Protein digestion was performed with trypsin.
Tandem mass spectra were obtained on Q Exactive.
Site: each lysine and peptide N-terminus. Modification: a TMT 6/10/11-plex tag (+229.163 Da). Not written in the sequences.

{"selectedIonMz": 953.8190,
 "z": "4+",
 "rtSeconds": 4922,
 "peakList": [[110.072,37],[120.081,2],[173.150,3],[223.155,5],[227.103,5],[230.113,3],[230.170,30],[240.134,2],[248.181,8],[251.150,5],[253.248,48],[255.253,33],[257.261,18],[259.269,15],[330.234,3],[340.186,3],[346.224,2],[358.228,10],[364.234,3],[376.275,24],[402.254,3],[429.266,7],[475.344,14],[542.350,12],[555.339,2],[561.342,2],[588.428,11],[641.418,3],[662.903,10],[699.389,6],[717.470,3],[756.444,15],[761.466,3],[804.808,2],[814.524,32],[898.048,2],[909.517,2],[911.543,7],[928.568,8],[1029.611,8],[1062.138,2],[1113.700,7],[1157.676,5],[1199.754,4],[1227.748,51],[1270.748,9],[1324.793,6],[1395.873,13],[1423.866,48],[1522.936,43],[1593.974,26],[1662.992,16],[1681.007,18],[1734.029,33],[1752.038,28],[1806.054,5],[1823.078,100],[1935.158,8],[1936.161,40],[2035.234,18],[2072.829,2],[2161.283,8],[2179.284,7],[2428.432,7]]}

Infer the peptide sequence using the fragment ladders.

The precursor has m/z 953.8190 and charge 4+, which gives a neutral mass of 3811.247 Da.

y ladder, starting at 19.018 for water plus a proton, read from the C-terminus:
y1 376.275: +357.257 = K(+229.16)
y2 475.344: +99.069 = V
y3 588.428: +113.084 = L/I
y4 717.470: +129.042 = E
y5 814.524: +97.054 = P
y6 928.568: +114.044 = N
y7 1029.611: +101.043 = T
y8 1157.676: +128.065 = Q
y9 1270.748: +113.072 = L/I
Whole peptide (MH+) minus the last y ion: 2541.51 = a gap (residues unknown)

b series read N-terminus first; origin at a proton (1.007):
b1 358.228: +357.221 = Q with the terminal +229.16
b2 429.266: +71.038 = A
b3 542.350: +113.084 = L/I
b4 641.418: +99.068 = V
b5 756.444: +115.026 = D
b6 1113.700: +357.256 = K(+229.16)
b7 1227.748: +114.048 = N
b8 1324.793: +97.045 = P
b9 1423.866: +99.073 = V
b10 1522.936: +99.070 = V
b11 1593.974: +71.038 = A
b12 1681.007: +87.033 = S
b13 1752.038: +71.031 = A
b14 1823.078: +71.040 = A
b15 1936.161: +113.083 = L/I
b16 2035.234: +99.073 = V
b18 2179.284: +144.050 = a gap (could be G + S, in either order)

The complement of y 1270.748 lies 363.23 from b 2179.284: a gap (residues unknown)

Partial sequence: QALVDKNPVVASAALV(144.050 Da)(363.23 Da)LQTNPELVK. L is written for L/I.

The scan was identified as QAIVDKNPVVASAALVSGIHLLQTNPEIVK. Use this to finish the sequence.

- SG: calculated 144.053, observed 144.050
- IHL: calculated 363.227, observed 363.23
Calculated mass 3811.254 Da; observed 3811.247 Da.

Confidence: 99%
Annotation:
- 376.28: y1
- 475.34: y2
- 588.43: y3
- 717.47: y4
- 814.52: y5
- 928.57: y6
- 1029.61: y7
- 1157.68: y8
- 1270.75: y9
- 358.23: b1
- 429.27: b2
- 542.35: b3
- 641.42: b4
- 756.44: b5
- 1113.70: b6
- 1227.75: b7
- 1324.79: b8
- 662.90: b8 2+
- 1423.87: b9
- 1522.94: b10
- 1593.97: b11
- 1681.01: b12
- 1752.04: b13
- 1823.08: b14
- 1936.16: b15
- 2035.23: b16
- 2179.28: b18
- 911.54: y6-NH3
- 1662.99: b12-H2O
- 1734.03: b13-H2O
- 1806.05: b14-NH3
- 2161.28: b18-H2O
- 330.23: a1
- 1199.75: a7
- 1395.87: a9
- 223.16: int(IH-CO)
- 227.10: int(PE)
- 230.11: int(QT)
- 251.15: int(IH)
- 340.19: int(PEI)
- 364.23: int(IHL)
- 110.07: immonium H
- 230.17: cleaved tag